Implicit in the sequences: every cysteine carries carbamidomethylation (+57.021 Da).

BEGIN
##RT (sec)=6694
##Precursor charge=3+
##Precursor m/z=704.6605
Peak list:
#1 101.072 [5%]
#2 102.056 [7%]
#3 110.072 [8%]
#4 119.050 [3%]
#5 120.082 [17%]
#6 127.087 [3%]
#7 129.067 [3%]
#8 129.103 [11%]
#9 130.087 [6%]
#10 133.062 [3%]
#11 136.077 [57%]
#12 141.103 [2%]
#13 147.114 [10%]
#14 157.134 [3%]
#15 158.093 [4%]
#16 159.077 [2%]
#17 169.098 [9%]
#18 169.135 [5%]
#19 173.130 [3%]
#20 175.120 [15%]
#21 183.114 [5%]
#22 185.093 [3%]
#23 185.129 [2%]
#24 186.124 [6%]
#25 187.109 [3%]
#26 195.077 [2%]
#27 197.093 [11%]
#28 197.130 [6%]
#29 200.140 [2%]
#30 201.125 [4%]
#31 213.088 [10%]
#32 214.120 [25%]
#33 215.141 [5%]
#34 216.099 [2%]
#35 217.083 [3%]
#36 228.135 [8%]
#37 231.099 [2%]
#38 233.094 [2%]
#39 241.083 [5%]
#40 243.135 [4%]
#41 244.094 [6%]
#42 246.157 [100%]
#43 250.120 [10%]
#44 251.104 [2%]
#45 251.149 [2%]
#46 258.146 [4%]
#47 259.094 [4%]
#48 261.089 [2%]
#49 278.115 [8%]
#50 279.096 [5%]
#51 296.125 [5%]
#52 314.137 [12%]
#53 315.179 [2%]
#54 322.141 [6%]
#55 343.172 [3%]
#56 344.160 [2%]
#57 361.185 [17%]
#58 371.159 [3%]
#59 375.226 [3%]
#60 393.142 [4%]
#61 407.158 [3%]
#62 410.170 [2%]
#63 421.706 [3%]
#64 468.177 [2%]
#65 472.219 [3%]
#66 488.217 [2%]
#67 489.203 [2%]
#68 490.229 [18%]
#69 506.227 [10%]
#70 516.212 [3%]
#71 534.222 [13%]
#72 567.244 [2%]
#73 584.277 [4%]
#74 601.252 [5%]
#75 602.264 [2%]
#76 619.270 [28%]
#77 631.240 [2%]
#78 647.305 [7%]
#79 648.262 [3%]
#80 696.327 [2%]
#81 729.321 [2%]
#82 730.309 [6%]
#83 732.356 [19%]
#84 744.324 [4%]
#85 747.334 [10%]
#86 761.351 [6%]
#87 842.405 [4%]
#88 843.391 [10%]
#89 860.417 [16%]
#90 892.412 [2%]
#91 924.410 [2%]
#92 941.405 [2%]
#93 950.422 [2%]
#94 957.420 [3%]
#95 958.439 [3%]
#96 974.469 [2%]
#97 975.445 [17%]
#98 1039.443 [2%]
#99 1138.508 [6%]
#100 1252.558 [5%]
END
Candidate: VNPDTGYINYDQLEEN[Deamidated]AR
ID confidence: 99%
Modifications: deamidation on N16 | Chemical formula: C90H134N24O35 | Theoretical neutral mass: 2110.9443 Da | Matched intensity: 75% | Cleavages seen: 13 of 17
Annotation:
101.072,imm Q
102.056,imm E
136.077,imm Y
158.093,y1-NH3
159.077,int. TG
175.120,y1
185.093,int. PD-CO
186.124,a2
197.093,b2-NH3
200.140,int. IN-CO
213.088,int. PD
214.120,b2
215.141,int. LE-CO
216.099,int. DQ-CO
217.083,int. DT
228.135,int. IN
231.099,int. EE-CO
241.083,int. EE-H2O
243.135,int. LE
244.094,int. DQ
246.157,y2
250.120,int. NY-CO
259.094,int. EE
278.115,int. NY
296.125,int. PDT-H2O
314.137,int. PDT
322.141,int. TGY
343.172,y3-H2O
344.160,y3-NH3
361.185,y3
371.159,int. PDTG
393.142,int. NYD
407.158,int. YDQ
421.706,y7-H2O++
472.219,y4-H2O
490.229,y4
506.227,int. INYD
534.222,int. PDTGY
567.244,b6-NH3
584.277,b6
619.270,y5
647.305,int. PDTGYI
729.321,b7-H2O
730.309,b7-NH3
732.356,y6
747.334,b7
842.405,b8-H2O
843.391,b8-NH3
860.417,b8
941.405,y16-NH3++
974.469,b9
975.445,y8
1138.508,y9
1252.558,b11

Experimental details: Derived from Homo sapiens. Experimental condition: method: Q Exactive, LC-MS/MS. The proteins were cleaved with trypsin. For these spectra the fragmentation method was HCD.